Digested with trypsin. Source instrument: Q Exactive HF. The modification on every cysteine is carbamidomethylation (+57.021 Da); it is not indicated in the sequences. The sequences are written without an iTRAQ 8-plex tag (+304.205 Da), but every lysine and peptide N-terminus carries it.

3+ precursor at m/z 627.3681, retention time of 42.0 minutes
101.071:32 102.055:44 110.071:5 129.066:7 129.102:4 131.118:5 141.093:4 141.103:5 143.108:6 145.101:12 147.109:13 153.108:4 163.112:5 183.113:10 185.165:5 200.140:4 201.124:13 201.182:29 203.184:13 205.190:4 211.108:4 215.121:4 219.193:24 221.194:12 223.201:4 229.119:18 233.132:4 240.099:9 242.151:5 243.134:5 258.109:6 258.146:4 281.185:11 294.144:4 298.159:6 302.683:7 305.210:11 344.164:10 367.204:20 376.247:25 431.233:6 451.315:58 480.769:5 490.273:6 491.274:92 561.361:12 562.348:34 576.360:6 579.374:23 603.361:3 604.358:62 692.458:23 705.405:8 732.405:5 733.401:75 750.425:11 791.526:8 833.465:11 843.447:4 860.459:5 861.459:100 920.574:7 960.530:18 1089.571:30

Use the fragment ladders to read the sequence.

The precursor's neutral mass is 1879.082 Da, given m/z 627.3681 and charge 3+.

From a start of water plus a proton (19.018), the y ions read from the C-terminal end:
y1 451.315: +432.297 = K(+304.21)
y2 579.374: +128.059 = Q
y3 692.458: +113.084 = L/I
y4 791.526: +99.068 = V
y5 920.574: +129.048 = E
Gap from the last y ion to MH+: 959.52 = unidentified residues

b ladder as read from the N-terminus, with a proton (1.007) as the base:
b1 376.247: +375.240 = A with the terminal +304.21
b2 491.274: +115.027 = D
b3 604.358: +113.084 = L/I
b4 733.401: +129.043 = E
b5 861.459: +128.058 = Q
b6 960.530: +99.071 = V
b7 1089.571: +129.041 = E

Calculated mass 1879.088 Da; matched peptide ADLEQVEVLQK. The steps do not tell L from I, so the letters chosen there are not shown by the ladders.

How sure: 99%
Annotation: imm(Q) = 101.07, imm(E) = 102.06, internal DL-CO = 201.12, internal DL = 229.12, internal EQ-H2O = 240.10, internal LQ = 242.15, internal LE = 243.13, internal EQ = 258.11, intact tag = 305.21, b1+ = 376.25, y1+ = 451.32, b2+ = 491.27, y2-H2O+ = 561.36, y2-NH3+ = 562.35, a3+ = 576.36, y2+ = 579.37, b3+ = 604.36, y3+ = 692.46, a4+ = 705.41, b4+ = 733.40, y4+ = 791.53, a5+ = 833.47, b5-H2O+ = 843.45, b5+ = 861.46, y5+ = 920.57, b6+ = 960.53, b7+ = 1089.57